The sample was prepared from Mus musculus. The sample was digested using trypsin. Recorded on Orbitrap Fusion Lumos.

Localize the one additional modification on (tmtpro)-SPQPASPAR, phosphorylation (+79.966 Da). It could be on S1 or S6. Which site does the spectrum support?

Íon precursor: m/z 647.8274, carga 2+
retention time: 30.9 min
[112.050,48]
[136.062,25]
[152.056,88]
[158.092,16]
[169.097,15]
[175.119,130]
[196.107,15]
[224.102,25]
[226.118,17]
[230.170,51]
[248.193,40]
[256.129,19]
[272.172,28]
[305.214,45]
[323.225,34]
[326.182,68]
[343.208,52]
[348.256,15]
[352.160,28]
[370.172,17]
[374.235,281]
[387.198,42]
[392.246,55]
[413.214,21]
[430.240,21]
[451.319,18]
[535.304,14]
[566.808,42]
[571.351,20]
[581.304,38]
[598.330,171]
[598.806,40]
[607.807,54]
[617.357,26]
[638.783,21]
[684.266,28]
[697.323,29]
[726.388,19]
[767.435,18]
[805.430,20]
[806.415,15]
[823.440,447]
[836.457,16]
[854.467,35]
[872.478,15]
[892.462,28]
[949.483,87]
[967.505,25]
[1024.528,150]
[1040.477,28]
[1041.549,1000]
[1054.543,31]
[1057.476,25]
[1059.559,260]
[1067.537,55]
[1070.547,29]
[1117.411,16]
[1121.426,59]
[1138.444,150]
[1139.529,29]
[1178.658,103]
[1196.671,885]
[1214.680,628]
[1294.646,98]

The modification resides on S1; written in full, (tmtpro)-S(ph)PQPASPAR. y6 at 598.330, b3 at 697.323 and y8 at 823.440: consistent with S1, not with S6.

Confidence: confident, 99%
Matched peaks: 175.119 -> y1 | 343.208 -> y3 | 430.240 -> y4 | 598.330 -> y6 | 726.388 -> y7 | 823.440 -> y8 | 697.323 -> b3 | 158.092 -> y1-NH3 | 326.182 -> y3-NH3 | 413.214 -> y4-NH3 | 581.304 -> y6-NH3 | 805.430 -> y8-H2O | 806.415 -> y8-NH3 | 767.435 -> b5-H3PO4 | 854.467 -> b6-H3PO4 | 1294.646 -> parent | 305.214 -> cleaved tag